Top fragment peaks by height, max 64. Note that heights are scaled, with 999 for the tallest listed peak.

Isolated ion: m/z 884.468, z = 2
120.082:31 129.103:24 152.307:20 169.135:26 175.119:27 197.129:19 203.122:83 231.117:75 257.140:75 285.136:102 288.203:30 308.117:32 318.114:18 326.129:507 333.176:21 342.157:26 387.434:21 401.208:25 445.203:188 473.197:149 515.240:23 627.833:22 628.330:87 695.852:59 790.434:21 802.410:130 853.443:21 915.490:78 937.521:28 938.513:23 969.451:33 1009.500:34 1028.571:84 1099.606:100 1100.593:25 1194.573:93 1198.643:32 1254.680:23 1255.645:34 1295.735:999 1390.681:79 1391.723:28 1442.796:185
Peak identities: 175.119 y1 | 288.203 y2 | 802.410 y7 | 915.490 y8 | 1028.571 y9 | 1099.606 y10 | 1295.735 y12 | 1442.796 y13 | 790.434 y14²⁺ | 326.129 b3 | 473.197 b4 | 853.443 b8 | 308.117 b3-H2O | 445.203 a4 | 169.135 int(PV-CO) | 197.129 int(PV) | 257.140 int(HF-CO) | 285.136 int(HF) | 342.157 int(GHF) | 120.082 immonium F
Candidate: MGHFPVALIGEQAELR
Confidence in the match: confident
Elemental formula: C79H126N22O22S; Calculated mass: 1766.9138 Da; Share of listed intensity explained: 76%; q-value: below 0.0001; From protein: NADH-quinone oxidoreductase (nuoG, Q57DU5); Position in protein: 401-416; Neutral mass: 1766.921 Da; Residues whose order the peaks leave open: M1-G2, P5-V6, G10-E14

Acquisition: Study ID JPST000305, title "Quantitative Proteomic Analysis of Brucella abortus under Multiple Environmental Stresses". The sample comes from Brucella abortus. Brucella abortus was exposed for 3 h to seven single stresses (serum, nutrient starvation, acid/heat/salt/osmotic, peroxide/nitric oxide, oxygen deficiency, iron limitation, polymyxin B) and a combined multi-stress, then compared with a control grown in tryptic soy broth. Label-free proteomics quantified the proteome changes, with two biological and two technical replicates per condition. Protease for the digest: trypsin. Acquisition was done on Q Exactive.